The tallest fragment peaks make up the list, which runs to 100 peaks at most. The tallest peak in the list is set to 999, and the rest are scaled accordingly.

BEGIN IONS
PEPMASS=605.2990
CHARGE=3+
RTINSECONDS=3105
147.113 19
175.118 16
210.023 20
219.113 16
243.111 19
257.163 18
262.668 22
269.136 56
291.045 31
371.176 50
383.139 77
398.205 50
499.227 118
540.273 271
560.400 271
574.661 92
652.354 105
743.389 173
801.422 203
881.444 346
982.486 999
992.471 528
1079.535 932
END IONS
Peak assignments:
y1 +K: 147.113
y8: 881.444
y9 +T: 982.486
y10 +P: 1079.535
y10(2+): 540.273
b5-18: 499.227
int. FA: 219.113
Plausible peptides:
- QGMTVFAPTDNAFSSLK: 90%
Modified residues: none | Elemental formula: C80H124N20O26S | Calculated monoisotopic mass: 1812.8716 Da | Precursor mass error: +1.9 ppm | Matched intensity: 61% | Bonds covered: 4 of 16 | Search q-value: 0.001 | Measured neutral mass: 1812.875 Da | Stretches of unproven order: Q1-A7, D10-L16

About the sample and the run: Digestion was done with trypsin. The measurements were made on Q Exactive.